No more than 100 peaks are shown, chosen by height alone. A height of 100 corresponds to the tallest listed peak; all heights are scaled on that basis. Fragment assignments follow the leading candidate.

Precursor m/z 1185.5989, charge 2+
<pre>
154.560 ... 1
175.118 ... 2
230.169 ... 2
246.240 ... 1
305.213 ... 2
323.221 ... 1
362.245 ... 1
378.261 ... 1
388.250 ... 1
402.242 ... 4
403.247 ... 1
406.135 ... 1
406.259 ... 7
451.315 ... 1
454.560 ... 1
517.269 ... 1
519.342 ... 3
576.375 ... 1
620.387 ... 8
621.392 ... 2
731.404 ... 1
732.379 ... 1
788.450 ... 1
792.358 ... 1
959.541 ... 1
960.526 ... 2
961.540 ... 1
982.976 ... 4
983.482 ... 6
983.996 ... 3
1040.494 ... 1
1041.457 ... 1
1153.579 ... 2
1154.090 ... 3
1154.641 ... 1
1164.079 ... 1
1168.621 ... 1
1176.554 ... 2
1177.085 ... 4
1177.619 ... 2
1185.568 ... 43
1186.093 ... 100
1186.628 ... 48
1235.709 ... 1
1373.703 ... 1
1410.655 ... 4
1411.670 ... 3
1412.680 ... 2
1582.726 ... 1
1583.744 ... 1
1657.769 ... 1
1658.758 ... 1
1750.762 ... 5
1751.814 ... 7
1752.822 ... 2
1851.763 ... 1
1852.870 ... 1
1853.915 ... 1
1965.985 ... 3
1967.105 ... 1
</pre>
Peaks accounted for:
* 175.118 = y(1)
* 402.242 = y(3)
* 517.269 = y(4)
* 792.358 = y(7)
* 1040.494 = y(9)
* 1410.655 = y(12)
* 1582.726 = y(14)
* 982.976 = y(18)++
* 406.259 = b(1)
* 519.342 = b(2)
* 620.387 = b(3)
* 960.526 = b(7)
* 1853.915 = b(15)
* 378.261 = a(1)
* 1177.085 = parent-NH3++
* 305.213 = tag ion
* 403.247 = y(3) isotope
* 621.392 = b(3) isotope
* 983.482 = y(18)++ isotope
* 1411.670 = y(12) isotope
* 1412.680 = y(12) 2nd isotope
Candidates, best first:
* [+304.2071]-TLTPAGDLQETFSGMDQVR: 90%
Chemical formula: C95[13C]7H165N25[15N]2O35S; Calculated monoisotopic mass: 2369.1858 Da; Precursor mass error: -1.1 ppm; Share of listed intensity explained: 19%; Bond coverage: 10 of 18; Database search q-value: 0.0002; From protein: Presequence protease, mitochondrial (PITRM1, Q5JRX3); Residues: 729-747; Precursor neutral mass: 2369.183 Da; Order taken from the database: P4-A5, G6-D7, L8-E10, T11-F12, S13-M15, Q17-V18

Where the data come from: The study covers Homo sapiens and Bos taurus. Experimental condition: strain: Expi293; material: cell line tryptic peptides; treatment: Tris quench. The protease used was trypsin. The fragmentation method was HCD, and the measurements were made on Orbitrap Ascend.